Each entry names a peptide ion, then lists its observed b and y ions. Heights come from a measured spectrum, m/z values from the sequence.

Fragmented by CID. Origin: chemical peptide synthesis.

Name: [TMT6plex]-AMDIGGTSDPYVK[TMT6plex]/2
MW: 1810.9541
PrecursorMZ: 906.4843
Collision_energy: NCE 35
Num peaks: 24
301.207 2 b1
376.276 9 y1
432.248 2 b2
475.344 5 y2
547.275 28 b3
548.298 4 y8++
638.407 2 y3
660.359 7 b4
717.380 5 b5
735.460 100 y4
774.402 3 b6
850.487 2 y5
875.449 4 b7
937.519 2 y6
962.481 2 b8
1038.567 1 y7
1077.508 84 b9
1095.588 3 y8
1152.610 8 y9
1265.694 14 y10
1337.625 3 b11
1380.721 2 y11
1436.693 5 b12
1511.761 2 y12

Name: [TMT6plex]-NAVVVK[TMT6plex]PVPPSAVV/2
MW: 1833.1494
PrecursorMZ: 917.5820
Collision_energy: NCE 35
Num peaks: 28
344.213 11 b1
415.250 10 b2
472.277 5 y5
514.319 20 b3
561.858 1 y9++
569.329 90 y6
583.887 5 b7++
611.392 1 y10++
613.387 24 b4
633.421 83 b8++
668.398 3 y7
681.947 4 b9++
712.456 23 b5
730.474 3 b10++
745.979 1 y13++
765.451 15 y8
773.990 22 b11++
809.508 70 b12++
859.042 77 b13++
1069.713 52 b6
1122.708 16 y9
1166.766 5 b7
1221.777 10 y10
1265.835 100 b8
1320.845 12 y11
1362.887 1 b9
1419.914 3 y12
1490.951 2 y13

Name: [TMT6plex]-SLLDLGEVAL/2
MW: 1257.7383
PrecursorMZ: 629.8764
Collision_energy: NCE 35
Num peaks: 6
203.139 12 y2
543.370 12 b3
601.356 37 y6
771.481 25 b5
957.545 100 b7
1056.614 62 b8

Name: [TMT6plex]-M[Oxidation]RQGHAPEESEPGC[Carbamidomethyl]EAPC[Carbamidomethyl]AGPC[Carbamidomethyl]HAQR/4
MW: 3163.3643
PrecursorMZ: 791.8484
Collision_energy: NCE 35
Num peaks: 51
303.178 2 y2
352.820 2 y9+++
374.215 6 y3
384.682 6 y6++
413.193 6 y7++
428.226 2 b5++
448.711 4 y8++
463.745 4 b6++
511.274 6 y4
528.727 4 y9++
551.261 2 b13+++
556.566 2 y15+++
577.253 96 y10++
604.605 8 b14+++
612.772 17 y11++
641.314 8 b9++
647.619 21 b15+++
671.304 33 y5
684.830 6 b10++
703.649 2 b17+++
714.619 2 y19+++
718.387 12 b4
746.970 8 y20+++
749.351 54 b11++
756.993 17 b18+++
757.308 4 y13++
768.357 25 y6
770.649 10 y21+++
780.672 2 b19+++
825.378 27 y7
826.388 17 b13++
834.345 19 y15++
835.343 15 y23+++
855.446 4 b5
896.416 15 y8
906.404 2 b14++
926.483 4 b6
930.063 2 y25+++
931.060 6 b23+++
954.739 8 b24+++
970.925 33 b15++
997.425 13 b25+++
1006.904 100 y18++
1056.446 6 y9
1119.952 6 y20++
1153.499 50 y10
1155.470 6 y21++
1170.504 8 b19++
1199.015 4 b20++
1224.536 4 y11
1497.695 2 b11

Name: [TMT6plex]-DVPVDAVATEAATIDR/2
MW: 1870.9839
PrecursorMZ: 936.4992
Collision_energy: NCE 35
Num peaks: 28
345.197 41 b1
444.266 38 b2
504.278 2 y4
541.318 3 b3
575.315 3 y5
640.387 8 b4
646.352 14 y6
714.870 1 y14++
755.414 79 b5
764.404 3 y15++
775.394 3 y7
826.451 11 b6
876.442 7 y8
925.519 10 b7
947.479 13 y9
996.556 9 b8
1046.548 8 y10
1097.604 3 b9
1117.585 100 y11
1226.647 10 b10
1232.612 13 y12
1297.684 5 b11
1331.680 4 y13
1368.721 3 b12
1428.733 100 y14
1469.769 1 b13
1527.801 17 y15
1697.880 19 b15

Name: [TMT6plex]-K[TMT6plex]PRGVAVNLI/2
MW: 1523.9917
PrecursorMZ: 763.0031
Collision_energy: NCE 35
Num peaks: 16
498.840 4 b5++
534.358 8 b6++
583.892 12 b7++
587.428 27 b1
628.403 6 y6
640.914 100 b8++
684.481 22 b2
685.424 8 y7
697.456 47 b9++
840.582 3 b3
841.525 2 y8
938.578 38 y9
996.672 2 b5
1067.709 3 b6
1166.777 5 b7
1280.820 3 b8

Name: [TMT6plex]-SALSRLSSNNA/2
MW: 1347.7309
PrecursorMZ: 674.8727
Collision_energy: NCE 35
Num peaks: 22
317.202 8 b1
318.141 1 y3
372.732 8 b5++
388.239 10 b2
429.274 3 b6++
472.790 2 b7++
492.205 1 y5
501.323 15 b3
516.306 4 b8++
573.327 12 b9++
588.355 7 b4
605.289 4 y6
630.349 100 b10++
744.457 5 b5
761.390 3 y7
848.422 9 y8
857.541 2 b6
944.573 3 b7
961.506 8 y9
1031.605 3 b8
1032.543 12 y10
1145.648 3 b9

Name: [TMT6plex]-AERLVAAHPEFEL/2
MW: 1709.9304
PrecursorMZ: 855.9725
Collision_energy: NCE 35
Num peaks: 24
301.207 1 b1
408.213 2 y3
430.250 2 b2
457.224 1 y8++
470.793 1 b7++
539.322 17 b8++
586.351 2 b3
587.848 7 b9++
634.308 27 y5
641.351 1 y11++
652.370 35 b10++
699.435 2 b4
705.872 1 y12++
725.904 22 b11++
771.367 7 y6
790.425 100 b12++
798.503 8 b5
842.404 3 y7
869.541 6 b6
913.441 6 y8
940.578 22 b7
1012.510 1 y9
1077.637 77 b8
1281.695 3 y11

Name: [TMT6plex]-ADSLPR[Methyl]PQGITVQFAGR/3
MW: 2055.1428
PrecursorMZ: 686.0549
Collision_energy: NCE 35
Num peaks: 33
225.627 1 y4++
301.207 3 b1
303.178 1 y3
389.714 1 y7++
416.234 31 b2
442.264 5 b6++
450.246 2 y4
503.266 10 b3
554.819 2 b8++
578.305 7 y5
583.330 3 b9++
587.322 8 y11++
616.350 25 b4
639.872 5 b10++
672.381 4 y12++
677.373 4 y6
690.396 6 b11++
713.403 2 b5
720.907 13 y13++
739.930 12 b12++
777.449 3 y14++
778.421 16 y7
803.959 43 b13++
820.965 100 y15++
877.494 15 b14++
878.479 18 y16++
883.520 3 b6
891.505 4 y8
913.012 12 b15++
941.523 12 b16++
948.526 12 y9
1076.585 4 y10
1173.637 15 y11

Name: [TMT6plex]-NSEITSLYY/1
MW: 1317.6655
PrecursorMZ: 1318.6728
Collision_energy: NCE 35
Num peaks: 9
431.245 3 b2
560.288 29 b3
646.308 3 y5
673.372 23 b4
774.419 20 b5
861.452 27 b6
974.536 35 b7
975.467 83 y8
1137.599 100 b8

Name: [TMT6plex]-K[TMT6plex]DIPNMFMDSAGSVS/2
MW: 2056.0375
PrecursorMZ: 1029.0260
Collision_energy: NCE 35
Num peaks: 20
587.428 5 b1
652.875 12 b7++
702.455 60 b2
718.396 15 b8++
775.909 100 b9++
815.539 31 b3
819.425 32 b10++
854.944 26 b11++
883.455 49 b12++
900.377 3 y9
912.592 12 b4
926.971 72 b13++
976.505 31 b14++
1157.675 9 b6
1242.513 9 y12
1304.744 9 b7
1355.597 6 y13
1435.784 6 b8
1550.811 6 b9
1637.843 3 b10

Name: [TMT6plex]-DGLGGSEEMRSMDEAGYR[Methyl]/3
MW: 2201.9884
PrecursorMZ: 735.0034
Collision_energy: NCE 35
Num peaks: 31
345.197 8 b1
402.219 3 b2
409.219 2 y3
480.257 15 y4
515.303 6 b3
549.753 1 y9++
572.324 3 b4
609.299 43 y5
615.274 41 y10++
629.346 4 b5
631.306 9 b10++
674.822 3 b11++
679.795 18 y11++
716.378 14 b6
724.326 7 y6
740.342 2 b12++
787.832 1 y13++
797.856 100 b13++
816.343 4 y14++
844.854 5 y15++
845.420 20 b7
855.367 5 y7
862.377 24 b14++
897.895 4 b15++
901.396 3 y16++
926.406 25 b16++
929.907 34 y17++
942.399 14 y8
974.463 30 b8
1007.938 21 b17++
1105.503 3 b9